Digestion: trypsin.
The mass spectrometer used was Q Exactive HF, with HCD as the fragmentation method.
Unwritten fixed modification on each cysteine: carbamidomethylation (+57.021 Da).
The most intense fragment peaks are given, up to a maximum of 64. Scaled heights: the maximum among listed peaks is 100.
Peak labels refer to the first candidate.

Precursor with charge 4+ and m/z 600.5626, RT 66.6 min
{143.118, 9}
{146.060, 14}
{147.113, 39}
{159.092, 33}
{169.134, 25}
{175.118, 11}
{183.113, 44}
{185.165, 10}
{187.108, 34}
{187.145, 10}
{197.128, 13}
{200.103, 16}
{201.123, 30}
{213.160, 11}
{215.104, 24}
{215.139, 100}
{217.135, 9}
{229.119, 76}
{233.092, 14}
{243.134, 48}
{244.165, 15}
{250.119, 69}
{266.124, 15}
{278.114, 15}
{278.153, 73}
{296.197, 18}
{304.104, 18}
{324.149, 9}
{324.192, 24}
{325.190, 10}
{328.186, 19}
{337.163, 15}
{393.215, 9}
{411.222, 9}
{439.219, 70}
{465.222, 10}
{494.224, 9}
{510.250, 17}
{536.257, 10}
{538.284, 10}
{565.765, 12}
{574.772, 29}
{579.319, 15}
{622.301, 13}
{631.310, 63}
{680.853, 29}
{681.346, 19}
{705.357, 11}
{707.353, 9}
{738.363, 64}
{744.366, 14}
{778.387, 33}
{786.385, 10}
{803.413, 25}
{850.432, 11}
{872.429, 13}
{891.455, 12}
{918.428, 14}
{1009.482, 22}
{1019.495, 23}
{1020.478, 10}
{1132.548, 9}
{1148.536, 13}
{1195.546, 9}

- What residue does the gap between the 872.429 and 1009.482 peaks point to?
  Taking the difference yields 137.053, in agreement with histidine (H), residue mass 137.059.

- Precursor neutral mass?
  With 1.00728 as the proton mass, (m/z − 1.00728) × 4 = 2398.221 Da.

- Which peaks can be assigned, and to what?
  - 215.139: a(2)
- 278.153: y(2)
- 243.134: b(2)
- 147.113: y(1)
- 159.092: Imm-W
- 778.387: b(7)
- 1009.482: y(8)
- 337.163: y(8)(3+)
- 744.366: y(6)
- 872.429: y(7)
- 891.455: b(8)
- 705.357: y(11)(2+)
- 465.222: int. AQHQ
- 1195.546: y(9)
- 707.353: b(6)
- 494.224: y(4)

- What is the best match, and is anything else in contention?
  LEAQHQALVTLWHQLHTDMK, near certain, 99%

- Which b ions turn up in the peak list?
  b2, b6, b7 and b8.

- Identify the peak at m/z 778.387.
  The signal at m/z 778.387 corresponds to b(7), namely the first 7 residues (LEAQHQA), charge 1+.

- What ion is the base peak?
  The annotation at m/z 215.139 is a(2), which stands for the first 2 residues (LE), charge 1+, minus CO.

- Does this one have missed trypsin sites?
  No, none.